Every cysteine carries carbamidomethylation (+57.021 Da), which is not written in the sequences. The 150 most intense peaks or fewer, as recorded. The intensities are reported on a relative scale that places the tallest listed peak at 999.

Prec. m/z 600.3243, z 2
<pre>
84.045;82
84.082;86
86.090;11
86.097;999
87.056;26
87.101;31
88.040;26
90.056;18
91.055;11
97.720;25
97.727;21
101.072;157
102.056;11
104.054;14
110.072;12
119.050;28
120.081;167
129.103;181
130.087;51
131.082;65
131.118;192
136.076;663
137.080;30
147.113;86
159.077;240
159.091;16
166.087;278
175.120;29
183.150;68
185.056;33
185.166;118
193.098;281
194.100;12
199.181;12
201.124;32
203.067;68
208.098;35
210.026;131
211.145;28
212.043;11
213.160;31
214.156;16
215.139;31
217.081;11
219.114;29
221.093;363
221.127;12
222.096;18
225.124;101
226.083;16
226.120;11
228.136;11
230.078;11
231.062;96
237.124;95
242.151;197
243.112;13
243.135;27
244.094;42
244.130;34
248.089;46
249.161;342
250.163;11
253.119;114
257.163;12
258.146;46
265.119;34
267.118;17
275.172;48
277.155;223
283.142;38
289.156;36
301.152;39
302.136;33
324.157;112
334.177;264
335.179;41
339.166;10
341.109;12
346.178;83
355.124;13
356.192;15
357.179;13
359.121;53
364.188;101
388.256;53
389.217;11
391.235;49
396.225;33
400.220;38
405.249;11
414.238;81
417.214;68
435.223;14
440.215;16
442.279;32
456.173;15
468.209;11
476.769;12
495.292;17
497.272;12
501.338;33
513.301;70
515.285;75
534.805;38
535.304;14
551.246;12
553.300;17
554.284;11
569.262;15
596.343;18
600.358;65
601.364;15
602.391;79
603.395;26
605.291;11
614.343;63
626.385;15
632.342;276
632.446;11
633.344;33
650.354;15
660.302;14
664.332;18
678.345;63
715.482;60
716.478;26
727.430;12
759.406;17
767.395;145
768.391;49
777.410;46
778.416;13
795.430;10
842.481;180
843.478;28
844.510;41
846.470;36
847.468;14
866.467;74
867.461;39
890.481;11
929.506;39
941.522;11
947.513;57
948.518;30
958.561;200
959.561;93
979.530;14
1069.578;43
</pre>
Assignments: [(90.056, "y1 +A"), (253.119, "y2 +Y"), (767.395, "y7"), (866.467, "y8 +V"), (979.530, "y9 +L"), (221.093, "b2 +GY"), (334.177, "b3 +L"), (605.291, "b6 +VGD"), (846.470, "b8 +KI"), (947.513, "b9 +T"), (929.506, "b9-H2O"), (193.098, "a2"), (301.152, "internal-GDK"), (400.220, "internal-VGDK"), (414.238, "internal-GDKI"), (84.082, "K-NH3 immonium"), (86.097, "L/I immonium"), (88.040, "D immonium"), (136.076, "Y immonium"), (87.101, "L/I immonium isotope"), (137.080, "Y immonium isotope"), (194.100, "a2 isotope"), (222.096, "b2 isotope"), (335.179, "b3 isotope"), (768.391, "y7 isotope"), (847.468, "b8 isotope"), (948.518, "b9 isotope")]
Leading candidate: GYLVGDKITYA (0.98)
Monoisotopic mass: 1198.6234 Da; Error: +8.9 ppm; Bonds covered: 7 of 10; Termini: one end was not made by the enzyme

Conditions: The sample is from Nematostella vectensis. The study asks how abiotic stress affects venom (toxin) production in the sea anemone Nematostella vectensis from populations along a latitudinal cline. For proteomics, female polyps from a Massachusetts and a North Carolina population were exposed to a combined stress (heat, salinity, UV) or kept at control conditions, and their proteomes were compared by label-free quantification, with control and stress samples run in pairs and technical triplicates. The peptides come from proteins digested with trypsin. Fragment spectra were generated by HCD and measured on Q Exactive.